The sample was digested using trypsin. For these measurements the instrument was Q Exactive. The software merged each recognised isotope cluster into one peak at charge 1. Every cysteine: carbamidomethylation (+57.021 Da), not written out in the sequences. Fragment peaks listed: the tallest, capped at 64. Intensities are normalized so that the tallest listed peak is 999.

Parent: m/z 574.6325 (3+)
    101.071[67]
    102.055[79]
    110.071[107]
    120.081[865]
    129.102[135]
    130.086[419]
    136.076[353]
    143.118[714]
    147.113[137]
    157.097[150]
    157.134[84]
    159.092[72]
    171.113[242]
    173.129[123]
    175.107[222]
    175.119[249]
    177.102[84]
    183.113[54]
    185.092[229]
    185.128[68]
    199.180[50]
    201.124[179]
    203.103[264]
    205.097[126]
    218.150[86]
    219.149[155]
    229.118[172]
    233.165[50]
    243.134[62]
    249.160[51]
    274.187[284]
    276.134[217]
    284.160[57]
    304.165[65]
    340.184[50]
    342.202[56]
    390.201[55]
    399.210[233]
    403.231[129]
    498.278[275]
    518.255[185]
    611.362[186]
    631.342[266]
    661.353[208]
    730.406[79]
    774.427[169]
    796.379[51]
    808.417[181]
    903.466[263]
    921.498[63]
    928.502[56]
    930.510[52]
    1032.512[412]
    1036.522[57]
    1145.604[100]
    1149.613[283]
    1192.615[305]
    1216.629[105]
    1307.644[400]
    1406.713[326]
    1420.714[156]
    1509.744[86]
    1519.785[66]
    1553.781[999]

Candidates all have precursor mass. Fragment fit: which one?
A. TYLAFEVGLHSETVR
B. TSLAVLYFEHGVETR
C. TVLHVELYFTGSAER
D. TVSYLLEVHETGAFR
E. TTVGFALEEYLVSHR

E fits best. For the b and y ions, the match counts are 2 for A, 2 for B, 3 for C, 2 for D and 12 for E.

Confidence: 99%
Annotation: imm F at 120.08, y8 at 1032.51, imm Y at 136.08, y4 at 498.28, b2 at 203.10, y7 at 903.47, y1 at 175.12, y3 at 399.21, b2-H2O at 185.09, a2 at 175.11, internal GFA at 276.13, y5 at 611.36, y6 at 774.43, y12 at 1420.71, imm H at 110.07, y10 at 1216.63, y9 at 1145.60, imm E at 102.06, y13 at 1519.79, internal VGF at 304.17, b3-H2O at 284.16